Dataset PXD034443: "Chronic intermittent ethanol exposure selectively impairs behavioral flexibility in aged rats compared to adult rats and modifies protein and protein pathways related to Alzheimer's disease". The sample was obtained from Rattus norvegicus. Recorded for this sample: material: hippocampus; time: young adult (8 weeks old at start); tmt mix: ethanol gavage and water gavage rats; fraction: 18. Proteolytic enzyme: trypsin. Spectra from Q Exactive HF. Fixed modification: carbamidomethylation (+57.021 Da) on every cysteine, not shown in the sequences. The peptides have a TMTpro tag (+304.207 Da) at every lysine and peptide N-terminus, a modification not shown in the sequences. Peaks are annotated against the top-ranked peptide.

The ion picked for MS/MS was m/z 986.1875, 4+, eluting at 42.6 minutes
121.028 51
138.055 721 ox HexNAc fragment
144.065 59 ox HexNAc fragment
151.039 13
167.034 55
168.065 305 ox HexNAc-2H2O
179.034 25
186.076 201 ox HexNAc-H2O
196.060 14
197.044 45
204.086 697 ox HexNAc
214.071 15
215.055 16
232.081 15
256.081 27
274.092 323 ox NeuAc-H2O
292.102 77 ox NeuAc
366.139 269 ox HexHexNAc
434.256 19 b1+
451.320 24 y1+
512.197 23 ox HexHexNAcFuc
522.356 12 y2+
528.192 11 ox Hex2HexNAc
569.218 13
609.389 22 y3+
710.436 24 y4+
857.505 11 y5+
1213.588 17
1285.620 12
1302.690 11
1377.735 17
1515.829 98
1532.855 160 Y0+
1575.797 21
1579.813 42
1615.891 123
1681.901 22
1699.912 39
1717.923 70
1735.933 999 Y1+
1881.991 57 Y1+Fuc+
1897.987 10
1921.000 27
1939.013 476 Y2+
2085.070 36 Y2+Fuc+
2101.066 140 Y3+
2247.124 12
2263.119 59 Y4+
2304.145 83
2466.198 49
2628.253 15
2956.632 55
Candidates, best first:
  EQNFTSAK with an N-glycan of about 2409 Da, composition not settled (0.90)